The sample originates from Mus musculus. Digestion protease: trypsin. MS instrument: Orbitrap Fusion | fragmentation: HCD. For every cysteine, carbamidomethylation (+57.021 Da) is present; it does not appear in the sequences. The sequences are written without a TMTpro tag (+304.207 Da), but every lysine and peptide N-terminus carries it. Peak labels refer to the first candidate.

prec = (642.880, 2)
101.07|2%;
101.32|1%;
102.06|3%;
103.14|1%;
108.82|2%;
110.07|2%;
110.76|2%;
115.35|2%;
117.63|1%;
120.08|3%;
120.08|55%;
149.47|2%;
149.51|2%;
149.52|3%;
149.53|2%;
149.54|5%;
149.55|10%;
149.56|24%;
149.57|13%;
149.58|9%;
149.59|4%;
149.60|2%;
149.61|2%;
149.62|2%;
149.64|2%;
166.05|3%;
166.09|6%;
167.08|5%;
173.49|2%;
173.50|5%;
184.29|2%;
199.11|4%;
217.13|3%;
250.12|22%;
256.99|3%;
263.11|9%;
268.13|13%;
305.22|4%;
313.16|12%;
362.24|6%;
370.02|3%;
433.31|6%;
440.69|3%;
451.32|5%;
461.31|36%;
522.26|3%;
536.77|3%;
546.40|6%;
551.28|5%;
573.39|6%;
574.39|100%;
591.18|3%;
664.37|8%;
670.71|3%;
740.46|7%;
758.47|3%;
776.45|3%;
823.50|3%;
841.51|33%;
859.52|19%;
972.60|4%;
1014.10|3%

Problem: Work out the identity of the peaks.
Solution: 166.09 [y1]; 313.16 [y2]; 362.24 [b1]; 461.31 [b2]; 574.39 [b3]; 758.47 [b5]; 859.52 [b6]; 972.60 [b7]; 740.46 [b5-H2O]; 841.51 [b6-H2O]; 433.31 [a2]; 546.40 [a3]; 120.08 [imm(F)]; 305.22 [whole tag]

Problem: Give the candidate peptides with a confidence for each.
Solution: GVIPSTLFF - 99%